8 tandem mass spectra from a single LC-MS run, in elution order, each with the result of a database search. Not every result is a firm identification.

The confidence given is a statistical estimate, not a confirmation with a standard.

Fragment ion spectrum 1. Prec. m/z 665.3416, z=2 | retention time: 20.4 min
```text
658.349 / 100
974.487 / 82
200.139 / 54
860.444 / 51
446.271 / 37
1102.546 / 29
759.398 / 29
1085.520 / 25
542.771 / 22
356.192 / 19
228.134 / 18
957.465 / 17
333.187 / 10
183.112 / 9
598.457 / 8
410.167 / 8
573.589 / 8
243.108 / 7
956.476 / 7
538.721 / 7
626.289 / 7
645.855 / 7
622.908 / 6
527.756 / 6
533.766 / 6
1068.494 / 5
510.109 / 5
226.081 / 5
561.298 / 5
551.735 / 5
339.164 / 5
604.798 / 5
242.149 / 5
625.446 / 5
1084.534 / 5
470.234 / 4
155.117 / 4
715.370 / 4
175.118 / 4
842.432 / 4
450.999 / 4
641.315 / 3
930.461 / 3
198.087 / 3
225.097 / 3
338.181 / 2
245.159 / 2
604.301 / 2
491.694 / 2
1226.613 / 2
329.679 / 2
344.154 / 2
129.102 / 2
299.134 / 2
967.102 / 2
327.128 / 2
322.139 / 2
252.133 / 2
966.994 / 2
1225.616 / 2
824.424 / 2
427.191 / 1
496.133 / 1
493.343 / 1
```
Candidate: NLQNTTPDLSAR 99%
Annotation: y6+ 658.35 | y9+ 974.49 | a2+ 200.14 | y8+ 860.44 | y4+ 446.27 | y10+ 1102.55 | y7+ 759.40 | y10-NH3+ 1085.52 | y10-H2O++ 542.77 | b3+ 356.19 | b2+ 228.13 | y9-NH3+ 957.47 | y3+ 333.19 | internal QN 243.11 | y9-H2O+ 956.48 | y5+ 561.30 | b3-NH3+ 339.16 | internal LQ 242.15 | b4+ 470.23 | y1+ 175.12 | y8-H2O+ 842.43 | b3-H2O+ 338.18 | y6++ 329.68 | internal QNT 344.15

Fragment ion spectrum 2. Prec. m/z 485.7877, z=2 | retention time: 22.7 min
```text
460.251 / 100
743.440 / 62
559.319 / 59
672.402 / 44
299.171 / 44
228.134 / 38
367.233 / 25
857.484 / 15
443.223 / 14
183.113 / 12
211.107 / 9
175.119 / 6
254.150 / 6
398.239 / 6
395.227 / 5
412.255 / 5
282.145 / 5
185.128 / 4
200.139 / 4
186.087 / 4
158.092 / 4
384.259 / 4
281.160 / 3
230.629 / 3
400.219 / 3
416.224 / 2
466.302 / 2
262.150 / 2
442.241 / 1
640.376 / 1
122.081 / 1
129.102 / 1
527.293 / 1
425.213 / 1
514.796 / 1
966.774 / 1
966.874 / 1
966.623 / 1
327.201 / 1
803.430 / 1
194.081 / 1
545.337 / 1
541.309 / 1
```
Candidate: LNALVPTSR 99%
Annotation: y4+ 460.25 | y7+ 743.44 | y5+ 559.32 | y6+ 672.40 | b3+ 299.17 | b2+ 228.13 | y8+ 857.48 | y4-NH3+ 443.22 | b2-NH3+ 211.11 | y1+ 175.12 | internal NALV 398.24 | b4-NH3+ 395.23 | b4+ 412.26 | b3-NH3+ 282.15 | internal AL 185.13 | a2+ 200.14 | internal NA 186.09 | y1-NH3+ 158.09 | a4+ 384.26 | b3-H2O+ 281.16 | y4++ 230.63 | y2+ 262.15 | y4-H2O+ 442.24 | y5-H2O+ 541.31

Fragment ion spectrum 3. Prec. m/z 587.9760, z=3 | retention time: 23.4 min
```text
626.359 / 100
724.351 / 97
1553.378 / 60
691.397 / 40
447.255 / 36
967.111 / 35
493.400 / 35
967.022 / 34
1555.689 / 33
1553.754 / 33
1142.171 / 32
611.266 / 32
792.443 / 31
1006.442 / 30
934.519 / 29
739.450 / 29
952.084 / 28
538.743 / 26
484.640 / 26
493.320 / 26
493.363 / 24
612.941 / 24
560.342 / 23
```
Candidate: KLQQAGINNAIDDYAK 90%
Annotation: b6+ 626.36 | y6+ 724.35 | y5+ 611.27 | y9-NH3+ 1006.44 | b7+ 739.45

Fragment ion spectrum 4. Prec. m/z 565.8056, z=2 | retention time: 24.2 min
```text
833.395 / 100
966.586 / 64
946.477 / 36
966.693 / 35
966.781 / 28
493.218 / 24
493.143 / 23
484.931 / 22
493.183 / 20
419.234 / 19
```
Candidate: AIIDQLENSK 60%
Annotation: y7+ 833.40 | y8+ 946.48

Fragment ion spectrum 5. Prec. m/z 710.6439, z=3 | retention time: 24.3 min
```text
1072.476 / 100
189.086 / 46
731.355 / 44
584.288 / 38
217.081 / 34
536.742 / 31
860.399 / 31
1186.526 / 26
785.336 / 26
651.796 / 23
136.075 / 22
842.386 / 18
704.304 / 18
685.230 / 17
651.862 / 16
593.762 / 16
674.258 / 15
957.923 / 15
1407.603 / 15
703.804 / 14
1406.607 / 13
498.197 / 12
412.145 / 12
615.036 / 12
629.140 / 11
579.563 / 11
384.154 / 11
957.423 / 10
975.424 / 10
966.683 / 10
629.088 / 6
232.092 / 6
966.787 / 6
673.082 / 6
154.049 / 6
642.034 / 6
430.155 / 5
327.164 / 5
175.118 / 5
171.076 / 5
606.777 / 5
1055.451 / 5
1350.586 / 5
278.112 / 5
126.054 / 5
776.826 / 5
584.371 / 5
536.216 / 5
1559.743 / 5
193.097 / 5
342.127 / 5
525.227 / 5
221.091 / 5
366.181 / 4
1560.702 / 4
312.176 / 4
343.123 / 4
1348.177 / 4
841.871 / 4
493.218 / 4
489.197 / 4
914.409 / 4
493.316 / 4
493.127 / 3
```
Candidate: SESGSLYGYNPDEFGSQHR 99%
Annotation: y9+ 1072.48 | a2+ 189.09 | y6+ 731.36 | y5+ 584.29 | b2+ 217.08 | y9++ 536.74 | y7+ 860.40 | y10+ 1186.53 | y13++ 785.34 | imm(Y) 136.08 | y7-H2O+ 842.39 | y12++ 13C 704.30 | y10++ 593.76 | y17++ 13C 957.92 | y12+ 13C 1407.60 | y12++ 703.80 | y12+ 1406.61 | internal YGYN 498.20 | internal YGY 384.15 | y17++ 957.42 | y8+ 975.42 | internal SGS 232.09 | b5-H2O+ 430.16 | y1+ 175.12 | y9-NH3+ 1055.45 | internal YN 278.11 | y13-NH3++ 776.83 | internal YG-CO 193.10 | internal PDE 342.13 | internal YG 221.09 | y6++ 366.18 | y2+ 312.18 | b4-H2O+ 343.12 | y14++ 841.87 | internal PDEF 489.20

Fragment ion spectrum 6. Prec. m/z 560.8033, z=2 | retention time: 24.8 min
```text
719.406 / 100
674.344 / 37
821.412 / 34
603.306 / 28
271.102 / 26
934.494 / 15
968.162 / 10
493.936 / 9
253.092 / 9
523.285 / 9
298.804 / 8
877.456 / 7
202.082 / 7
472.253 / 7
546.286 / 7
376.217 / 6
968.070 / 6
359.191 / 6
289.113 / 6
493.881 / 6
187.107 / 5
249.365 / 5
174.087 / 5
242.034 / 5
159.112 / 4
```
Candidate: SVLFAGPSGTGK 90%
Annotation: y8+ 674.34 | y9+ 821.41 | y7+ 603.31 | y10+ 934.49 | y6+ 546.29 | b2+ 187.11 | a2+ 159.11

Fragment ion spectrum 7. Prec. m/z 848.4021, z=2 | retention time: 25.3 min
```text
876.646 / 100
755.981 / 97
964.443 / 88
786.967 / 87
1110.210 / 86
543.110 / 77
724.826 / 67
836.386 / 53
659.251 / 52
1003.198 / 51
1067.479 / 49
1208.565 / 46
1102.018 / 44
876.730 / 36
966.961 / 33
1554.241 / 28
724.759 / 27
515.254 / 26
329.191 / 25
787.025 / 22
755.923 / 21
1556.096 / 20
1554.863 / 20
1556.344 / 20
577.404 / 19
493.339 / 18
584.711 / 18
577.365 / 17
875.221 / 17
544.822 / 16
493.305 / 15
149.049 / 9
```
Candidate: ITGSEMIQSYAGEGPR 90%
Annotation: y9+ 964.44 | y8+ 836.39 | y11+ 1208.57 | y5+ 515.25 | y3+ 329.19

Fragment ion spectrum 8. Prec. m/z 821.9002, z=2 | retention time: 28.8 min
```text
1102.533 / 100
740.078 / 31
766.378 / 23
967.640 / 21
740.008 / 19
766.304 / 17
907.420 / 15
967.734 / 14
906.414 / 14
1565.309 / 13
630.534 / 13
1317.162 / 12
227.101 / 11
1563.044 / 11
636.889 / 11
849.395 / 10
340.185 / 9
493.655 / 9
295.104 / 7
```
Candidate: NSPELPVGPDFDEVK 60%
Annotation: y10+ 1102.53 | y8+ 13C 907.42 | y8+ 906.41 | y7+ 849.40 | internal PEL 340.19

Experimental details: Sample from Spironucleus salmonicida. The study looks at the endocytic system of Giardia lamblia and related metamonads, including clathrin heavy chain (CHC) and light chain across lineages. For Spironucleus salmonicida, HA-tagged CHC interactors were identified by native (non-cross-linked) co-immunoprecipitation, with co-IPs from non-transgenic wild-type parasites as controls. Native anti-HA co-immunoprecipitation from wild-type and HA-CHC transgenic S. salmonicida trophozoites without cross-linking; SDS-PAGE, Instant blue staining, in-gel trypsin digestion; label-free LC-MS/MS on Orbitrap Fusion Lumos; Scaffold spectral-count filtering. Enzyme: trypsin. Analysis was carried out on Orbitrap Fusion Lumos.